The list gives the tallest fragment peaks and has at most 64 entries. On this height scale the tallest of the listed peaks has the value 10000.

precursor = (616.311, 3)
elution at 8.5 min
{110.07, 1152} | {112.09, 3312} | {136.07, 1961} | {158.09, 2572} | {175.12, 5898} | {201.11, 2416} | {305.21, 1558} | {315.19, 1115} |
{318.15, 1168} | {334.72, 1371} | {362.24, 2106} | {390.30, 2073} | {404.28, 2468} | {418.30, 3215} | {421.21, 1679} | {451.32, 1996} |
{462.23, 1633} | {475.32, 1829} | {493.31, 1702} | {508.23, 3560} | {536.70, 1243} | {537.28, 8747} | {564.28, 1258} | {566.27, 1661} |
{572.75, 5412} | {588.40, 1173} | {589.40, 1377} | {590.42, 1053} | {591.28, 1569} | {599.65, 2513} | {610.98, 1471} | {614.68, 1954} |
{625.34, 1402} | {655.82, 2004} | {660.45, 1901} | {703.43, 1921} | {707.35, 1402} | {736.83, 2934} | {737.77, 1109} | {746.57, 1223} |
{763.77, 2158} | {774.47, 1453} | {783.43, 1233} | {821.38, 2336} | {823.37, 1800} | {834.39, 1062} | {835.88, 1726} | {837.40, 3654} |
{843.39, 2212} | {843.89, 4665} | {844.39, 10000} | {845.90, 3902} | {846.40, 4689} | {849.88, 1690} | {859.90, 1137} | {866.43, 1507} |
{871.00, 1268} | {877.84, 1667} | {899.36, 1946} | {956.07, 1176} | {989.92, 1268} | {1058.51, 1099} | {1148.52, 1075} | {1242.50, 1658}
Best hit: (+304.21)-GLIDEVNQDFTNR + a sodium ion in place of a proton (+21.982 Da) (site open) [0.90]
Protein match: Fibrinogen alpha chain (FGA, P02671) | Protein positions: 72-84 | Neutral mass: 1845.911 Da
Matched peaks:
175.12 → y1
537.28 → y4
508.23 → y8++
572.75 → y9++
362.24 → b1
475.32 → b2
588.40 → b3
703.43 → b4
158.09 → y1-NH3
899.36 → y7-NH3
1242.50 → y10-NH3
112.09 → immonium R-NH3
305.21 → tag ion

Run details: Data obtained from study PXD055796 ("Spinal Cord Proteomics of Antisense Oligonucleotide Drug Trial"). The material is from Homo sapiens. Sample conditions: run type: fraction series; material: spinal cord tissue; extract: high-pH reversed-phase peptide fraction; fraction: 57. Proteolysis: trypsin. These are HCD spectra acquired on Orbitrap Astral.